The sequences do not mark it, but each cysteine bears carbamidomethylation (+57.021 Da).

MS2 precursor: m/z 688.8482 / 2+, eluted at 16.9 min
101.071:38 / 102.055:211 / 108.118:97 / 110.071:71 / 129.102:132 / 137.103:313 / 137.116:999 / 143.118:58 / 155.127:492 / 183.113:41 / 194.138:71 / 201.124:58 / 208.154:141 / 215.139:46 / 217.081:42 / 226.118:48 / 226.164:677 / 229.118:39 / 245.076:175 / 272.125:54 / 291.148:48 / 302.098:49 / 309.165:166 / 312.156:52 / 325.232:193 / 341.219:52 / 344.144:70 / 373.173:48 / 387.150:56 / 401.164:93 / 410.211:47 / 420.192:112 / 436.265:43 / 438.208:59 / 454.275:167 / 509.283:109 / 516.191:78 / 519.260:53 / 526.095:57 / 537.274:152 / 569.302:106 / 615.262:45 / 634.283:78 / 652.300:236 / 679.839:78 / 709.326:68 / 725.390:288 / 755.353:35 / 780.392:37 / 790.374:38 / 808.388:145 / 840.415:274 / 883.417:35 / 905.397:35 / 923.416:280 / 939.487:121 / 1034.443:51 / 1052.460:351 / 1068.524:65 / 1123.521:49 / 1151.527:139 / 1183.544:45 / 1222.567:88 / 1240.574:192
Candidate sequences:
1. K(+8)GDEVDGVDEVAK(+8) | confident
PTMs: a heavy SILAC label on K1 and a heavy SILAC label on K13; Elemental formula: C44[13C]12H93N11[15N]4O24; Intensity explained: 84%; Backbone bonds with an ion: 12 of 12; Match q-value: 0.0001; Taxon: Homo sapiens
What each peak is: 155.127 (y1) | 226.164 (y2) | 325.232 (y3) | 454.275 (y4) | 569.302 (y5) | 725.390 (y7) | 840.415 (y8) | 939.487 (y9) | 1068.524 (y10) | 1183.544 (y11) | 1240.574 (y12) | 194.138 (b2) | 309.165 (b3) | 438.208 (b4) | 537.274 (b5) | 652.300 (b6) | 709.326 (b7) | 808.388 (b8) | 923.416 (b9) | 1052.460 (b10) | 1151.527 (b11) | 1222.567 (b12) | 137.116 (y1-H2O) | 208.154 (y2-H2O) | 436.265 (y4-H2O) | 420.192 (b4-H2O) | 519.260 (b5-H2O) | 634.283 (b6-H2O) | 790.374 (b8-H2O) | 905.397 (b9-H2O) | 1034.443 (b10-H2O) | 410.211 (a4) | 509.283 (a5) | 780.392 (a8) | 679.839 (precursor-H2O^2) | 201.124 (int EV-CO) | 217.081 (int DE-CO) | 229.118 (int EV) | 245.076 (int DE) | 272.125 (int VDG) | 302.098 (int GDE) | 344.144 (int DEV) | 387.150 (int DGVD) | 401.164 (int GDEV) | 102.055 (imm. E)

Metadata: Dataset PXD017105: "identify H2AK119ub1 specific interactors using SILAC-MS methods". The analysed material came from Homo sapiens. Conditions of this sample: strain: HEK293T; material: nuclear extract pull-down; extract: mononucleosome pull-down, in-gel digest; bait: H2AK119ub1 mononucleosome and unmodified H2A mononucleosome mixed. Proteolysis was carried out with trypsin. MS/MS on Q Exactive, fragmentation by HCD.